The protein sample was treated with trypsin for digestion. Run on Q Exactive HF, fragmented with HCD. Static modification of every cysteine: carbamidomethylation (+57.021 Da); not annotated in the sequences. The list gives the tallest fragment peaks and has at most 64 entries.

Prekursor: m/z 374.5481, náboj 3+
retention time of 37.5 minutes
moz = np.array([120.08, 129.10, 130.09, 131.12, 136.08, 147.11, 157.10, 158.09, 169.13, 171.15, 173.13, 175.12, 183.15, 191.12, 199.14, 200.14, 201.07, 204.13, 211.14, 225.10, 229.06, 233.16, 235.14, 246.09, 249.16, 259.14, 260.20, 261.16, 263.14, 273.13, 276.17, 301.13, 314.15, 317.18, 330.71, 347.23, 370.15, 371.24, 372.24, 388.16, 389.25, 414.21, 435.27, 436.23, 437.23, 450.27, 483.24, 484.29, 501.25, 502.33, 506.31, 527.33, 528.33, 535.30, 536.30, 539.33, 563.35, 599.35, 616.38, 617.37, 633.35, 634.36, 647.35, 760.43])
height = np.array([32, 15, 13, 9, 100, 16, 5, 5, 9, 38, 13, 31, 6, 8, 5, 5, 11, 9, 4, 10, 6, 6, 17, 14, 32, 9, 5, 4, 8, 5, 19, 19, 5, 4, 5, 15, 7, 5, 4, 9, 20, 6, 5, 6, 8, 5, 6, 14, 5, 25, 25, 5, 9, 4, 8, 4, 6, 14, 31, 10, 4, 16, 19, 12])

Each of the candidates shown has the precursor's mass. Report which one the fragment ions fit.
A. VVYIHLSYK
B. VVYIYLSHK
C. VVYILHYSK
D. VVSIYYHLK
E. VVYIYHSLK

Option E, VVYIYHSLK.

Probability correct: 0.99
Annotated peaks: 129.10 = y(1)-H2O; 130.09 = y(1)-NH3; 136.08 = Imm-Y; 147.11 = y(1); 171.15 = a(2); 199.14 = b(2); 260.20 = y(2); 347.23 = y(3); 370.15 = YHS-H2O internal; 388.16 = YHS internal; 414.21 = IYH internal; 484.29 = y(4); 501.25 = IYHS internal; 647.35 = y(5); 760.43 = y(6)